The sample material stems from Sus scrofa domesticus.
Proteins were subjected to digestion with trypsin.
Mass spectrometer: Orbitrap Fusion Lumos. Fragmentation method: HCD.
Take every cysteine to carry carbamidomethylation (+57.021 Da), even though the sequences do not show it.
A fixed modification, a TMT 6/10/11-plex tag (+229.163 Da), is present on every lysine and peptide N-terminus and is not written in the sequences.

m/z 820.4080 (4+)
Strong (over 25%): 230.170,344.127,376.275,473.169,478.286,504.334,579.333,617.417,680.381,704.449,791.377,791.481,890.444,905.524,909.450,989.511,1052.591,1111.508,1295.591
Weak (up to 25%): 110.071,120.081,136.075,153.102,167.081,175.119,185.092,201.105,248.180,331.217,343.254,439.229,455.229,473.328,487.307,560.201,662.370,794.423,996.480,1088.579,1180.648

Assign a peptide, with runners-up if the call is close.
  TFTTNDSDTTIPMDESLQFNSSLQK (confident, 99%)

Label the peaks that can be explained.
376.28 [y1]; 504.33 [y2]; 617.42 [y3]; 704.45 [y4]; 791.48 [y5]; 905.52 [y6]; 1052.59 [y7]; 1180.65 [y8]; 331.22 [b1]; 478.29 [b2]; 579.33 [b3]; 680.38 [b4]; 794.42 [b5]; 909.45 [b6]; 996.48 [b7]; 1111.51 [b8]; 487.31 [y2-NH3]; 662.37 [b4-H2O]; 1295.59 [b10-H2O]; 344.13 [internal PMD]; 473.17 [internal PMDE]; 560.20 [internal PMDES]; 120.08 [imm F]; 230.17 [cleaved tag]

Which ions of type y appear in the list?
y1, y2, y3, y4, y5, y6, y7 and y8.

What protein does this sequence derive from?
Golgi SNAP receptor complex member 2 (GOSR2, A0A8D1B558), residues 121 to 145; number of other genes with the same peptide: 3.

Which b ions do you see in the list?
b1, b2, b3, b4, b5, b6, b7 and b8.